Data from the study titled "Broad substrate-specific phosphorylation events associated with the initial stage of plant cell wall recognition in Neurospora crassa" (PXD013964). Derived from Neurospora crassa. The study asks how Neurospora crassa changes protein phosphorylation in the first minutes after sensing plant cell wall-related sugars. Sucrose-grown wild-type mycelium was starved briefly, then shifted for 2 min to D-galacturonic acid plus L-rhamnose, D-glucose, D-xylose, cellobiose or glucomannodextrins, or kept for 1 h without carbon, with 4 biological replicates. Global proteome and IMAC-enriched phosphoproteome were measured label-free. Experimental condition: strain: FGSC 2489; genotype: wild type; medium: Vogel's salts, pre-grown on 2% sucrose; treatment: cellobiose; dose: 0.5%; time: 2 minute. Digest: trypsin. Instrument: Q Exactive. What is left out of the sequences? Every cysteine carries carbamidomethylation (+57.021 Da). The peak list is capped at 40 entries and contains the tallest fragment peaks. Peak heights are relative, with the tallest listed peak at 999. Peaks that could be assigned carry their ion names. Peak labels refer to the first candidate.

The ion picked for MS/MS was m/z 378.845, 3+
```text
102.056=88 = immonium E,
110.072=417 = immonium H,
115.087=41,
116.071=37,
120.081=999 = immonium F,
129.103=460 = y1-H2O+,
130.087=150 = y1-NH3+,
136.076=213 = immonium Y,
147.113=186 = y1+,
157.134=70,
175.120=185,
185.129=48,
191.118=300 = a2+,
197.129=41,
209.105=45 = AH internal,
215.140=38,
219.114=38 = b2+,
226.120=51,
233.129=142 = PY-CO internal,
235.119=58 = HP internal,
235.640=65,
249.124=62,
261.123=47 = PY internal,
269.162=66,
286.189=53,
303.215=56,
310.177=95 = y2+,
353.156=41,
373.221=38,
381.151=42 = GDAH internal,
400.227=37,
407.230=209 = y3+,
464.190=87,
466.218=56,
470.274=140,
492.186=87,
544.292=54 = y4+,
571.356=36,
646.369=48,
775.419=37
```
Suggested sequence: AFEGDAHPYK [near certain, 99%]
Mods: none
Molecular formula: C52H71N13O16
Theoretical neutral mass: 1133.5142 Da
Cleavages seen: 5 of 9
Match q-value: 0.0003
Observed mass: 1133.513 Da